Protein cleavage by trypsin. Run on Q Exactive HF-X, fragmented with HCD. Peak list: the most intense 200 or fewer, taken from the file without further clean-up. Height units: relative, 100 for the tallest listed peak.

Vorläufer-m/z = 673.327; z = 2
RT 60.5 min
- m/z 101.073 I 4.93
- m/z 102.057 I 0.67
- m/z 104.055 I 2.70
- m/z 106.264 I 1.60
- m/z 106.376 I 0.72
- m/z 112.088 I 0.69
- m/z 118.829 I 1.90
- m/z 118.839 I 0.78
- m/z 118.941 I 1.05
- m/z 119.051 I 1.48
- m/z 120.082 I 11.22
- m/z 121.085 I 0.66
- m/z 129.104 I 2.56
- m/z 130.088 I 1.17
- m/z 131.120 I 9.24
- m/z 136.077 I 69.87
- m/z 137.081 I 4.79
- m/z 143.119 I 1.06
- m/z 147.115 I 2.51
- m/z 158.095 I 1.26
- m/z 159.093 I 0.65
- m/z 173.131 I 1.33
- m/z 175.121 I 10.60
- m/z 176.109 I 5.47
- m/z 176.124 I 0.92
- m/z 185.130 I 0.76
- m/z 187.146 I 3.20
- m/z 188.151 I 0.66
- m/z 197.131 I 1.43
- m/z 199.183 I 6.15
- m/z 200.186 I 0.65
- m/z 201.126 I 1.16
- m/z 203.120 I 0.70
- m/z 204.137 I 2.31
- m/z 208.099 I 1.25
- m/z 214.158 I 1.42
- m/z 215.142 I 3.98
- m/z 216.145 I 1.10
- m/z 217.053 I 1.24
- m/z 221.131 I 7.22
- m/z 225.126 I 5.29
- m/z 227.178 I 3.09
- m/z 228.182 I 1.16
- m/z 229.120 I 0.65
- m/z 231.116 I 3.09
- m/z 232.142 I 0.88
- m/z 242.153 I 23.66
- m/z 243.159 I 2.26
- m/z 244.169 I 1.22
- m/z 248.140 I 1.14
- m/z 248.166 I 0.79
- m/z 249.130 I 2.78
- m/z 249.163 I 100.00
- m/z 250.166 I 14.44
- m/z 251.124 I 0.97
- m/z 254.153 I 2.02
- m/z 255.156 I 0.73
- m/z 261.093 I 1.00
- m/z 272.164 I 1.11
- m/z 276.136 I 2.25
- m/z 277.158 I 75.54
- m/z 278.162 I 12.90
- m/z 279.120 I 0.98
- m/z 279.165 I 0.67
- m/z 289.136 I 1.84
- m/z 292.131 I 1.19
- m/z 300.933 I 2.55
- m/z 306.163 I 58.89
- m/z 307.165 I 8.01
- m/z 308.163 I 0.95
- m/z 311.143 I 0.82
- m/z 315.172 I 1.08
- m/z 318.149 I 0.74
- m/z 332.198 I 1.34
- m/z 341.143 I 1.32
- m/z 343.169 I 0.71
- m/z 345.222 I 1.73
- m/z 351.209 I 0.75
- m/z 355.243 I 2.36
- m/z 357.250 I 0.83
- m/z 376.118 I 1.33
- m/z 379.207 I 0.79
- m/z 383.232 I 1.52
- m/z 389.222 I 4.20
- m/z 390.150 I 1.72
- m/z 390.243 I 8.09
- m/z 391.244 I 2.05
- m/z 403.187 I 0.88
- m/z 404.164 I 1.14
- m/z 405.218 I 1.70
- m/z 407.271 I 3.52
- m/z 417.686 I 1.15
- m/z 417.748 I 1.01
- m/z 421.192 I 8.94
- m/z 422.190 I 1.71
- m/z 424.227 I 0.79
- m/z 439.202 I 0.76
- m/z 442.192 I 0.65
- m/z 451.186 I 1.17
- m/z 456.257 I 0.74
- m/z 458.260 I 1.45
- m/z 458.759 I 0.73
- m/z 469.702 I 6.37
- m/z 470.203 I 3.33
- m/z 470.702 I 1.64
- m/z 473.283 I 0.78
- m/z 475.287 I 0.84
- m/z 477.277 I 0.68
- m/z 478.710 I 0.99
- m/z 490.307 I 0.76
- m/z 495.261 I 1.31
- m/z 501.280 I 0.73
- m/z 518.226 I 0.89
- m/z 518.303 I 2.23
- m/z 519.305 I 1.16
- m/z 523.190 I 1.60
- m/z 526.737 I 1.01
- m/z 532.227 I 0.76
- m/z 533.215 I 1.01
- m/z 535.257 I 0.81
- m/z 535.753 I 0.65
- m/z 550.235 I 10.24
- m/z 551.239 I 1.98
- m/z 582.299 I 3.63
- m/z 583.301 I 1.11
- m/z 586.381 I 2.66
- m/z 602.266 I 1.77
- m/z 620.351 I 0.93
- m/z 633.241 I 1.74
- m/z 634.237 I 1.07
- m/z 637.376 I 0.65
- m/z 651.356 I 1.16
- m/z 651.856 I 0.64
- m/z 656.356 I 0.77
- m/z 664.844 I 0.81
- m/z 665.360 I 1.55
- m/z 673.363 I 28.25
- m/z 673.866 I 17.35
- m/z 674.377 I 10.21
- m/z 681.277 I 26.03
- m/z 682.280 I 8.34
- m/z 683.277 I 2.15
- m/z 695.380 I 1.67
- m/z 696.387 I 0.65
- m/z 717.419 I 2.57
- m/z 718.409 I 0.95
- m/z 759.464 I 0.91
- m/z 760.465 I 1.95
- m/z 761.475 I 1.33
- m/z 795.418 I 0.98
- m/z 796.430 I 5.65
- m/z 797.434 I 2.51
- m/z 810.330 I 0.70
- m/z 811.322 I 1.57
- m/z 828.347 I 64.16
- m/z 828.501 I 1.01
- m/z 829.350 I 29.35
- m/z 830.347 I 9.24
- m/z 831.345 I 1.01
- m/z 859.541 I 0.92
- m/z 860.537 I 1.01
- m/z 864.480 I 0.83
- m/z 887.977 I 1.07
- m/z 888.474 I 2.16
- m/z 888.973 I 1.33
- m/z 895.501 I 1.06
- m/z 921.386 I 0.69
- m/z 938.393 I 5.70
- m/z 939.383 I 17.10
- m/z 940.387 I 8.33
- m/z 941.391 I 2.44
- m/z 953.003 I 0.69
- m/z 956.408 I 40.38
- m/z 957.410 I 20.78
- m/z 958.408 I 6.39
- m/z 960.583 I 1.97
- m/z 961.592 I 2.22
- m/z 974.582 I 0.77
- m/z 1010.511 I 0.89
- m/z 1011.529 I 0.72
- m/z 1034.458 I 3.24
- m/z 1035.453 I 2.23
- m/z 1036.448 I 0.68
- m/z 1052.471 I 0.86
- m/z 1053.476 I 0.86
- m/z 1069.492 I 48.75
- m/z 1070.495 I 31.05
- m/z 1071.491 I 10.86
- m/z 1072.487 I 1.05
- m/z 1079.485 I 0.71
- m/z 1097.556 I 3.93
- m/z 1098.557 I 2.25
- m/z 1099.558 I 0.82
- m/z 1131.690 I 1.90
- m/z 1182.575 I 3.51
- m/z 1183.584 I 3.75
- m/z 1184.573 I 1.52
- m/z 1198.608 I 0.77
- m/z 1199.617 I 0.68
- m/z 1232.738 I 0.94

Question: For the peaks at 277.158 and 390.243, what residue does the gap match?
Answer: The residue mass of leucine or isoleucine (L/I) is 113.084, which matches the gap of 113.085.

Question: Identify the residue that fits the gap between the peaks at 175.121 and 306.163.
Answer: Between the peaks lies a gap of 131.042, matching methionine (M), for which the residue mass is 131.040.

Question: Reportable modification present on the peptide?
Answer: No, none to report.

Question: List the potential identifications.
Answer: {"YLLQFMEDMR": 0.99}

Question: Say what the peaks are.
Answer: 249.163 is a2, 277.158 is b2, 136.077 is immonium Y, 828.347 is y6, 306.163 is y2, 1069.492 is y8, 956.408 is y7, 1070.495 is y8 13C, 829.350 is y6 13C, 681.277 is y5, 242.153 is int. LQ, 957.410 is y7 13C, 939.383 is y7-NH3, 250.166 is a2 13C, 278.162 is b2 13C, 120.082 is immonium F, 1071.491 is y8 13C2, 175.121 is y1, 550.235 is y4, 830.347 is y6 13C2, 421.192 is y3, 682.280 is y5 13C, 940.387 is y7-NH3 13C, 390.243 is b3, 307.165 is y2 13C, 958.408 is y7 13C2, 469.702 is y7-H2O^2, 199.183 is int. LL-CO, 938.393 is y7-H2O, 101.073 is immonium Q, 137.081 is immonium Y 13C, 389.222 is int. LQF, 1183.584 is y9 13C, 1182.575 is y9, 470.203 is y7-H2O^2 13C, 227.178 is int. LL, 104.055 is immonium M, 941.391 is y7-NH3 13C2, 243.159 is int. LQ 13C, 276.136 is int. QF, 518.303 is b4, 683.277 is y5 13C2, 391.244 is b3 13C, 551.239 is y4 13C, 289.136 is y2-NH3, 470.702 is y7-H2O^2 13C2, 523.190 is int. FMED, 811.322 is y6-NH3, 214.158 is int. LQ-CO, 341.143 is y5^2, 158.095 is y1-NH3, 228.182 is int. LL 13C, 519.305 is b4 13C, 404.164 is y3-NH3, 248.140 is int. QF-CO, 1072.487 is y8 13C3, 526.737 is y8-NH3^2, 831.345 is y6 13C3, 261.093 is int. ME, 478.710 is y7^2, 279.120 is int. FM, 251.124 is int. FM-CO, 176.124 is y1 13C, 1052.471 is y8-NH3, 1053.476 is y8-NH3 13C, 532.227 is y4-H2O, 490.307 is a4, 501.280 is b4-NH3, 810.330 is y6-H2O, 112.088 is immonium R-NH3, 102.057 is immonium E, 279.165 is b2 13C2, 121.085 is immonium F 13C, 200.186 is int. LL-CO 13C

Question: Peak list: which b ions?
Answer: b2, b3 and b4.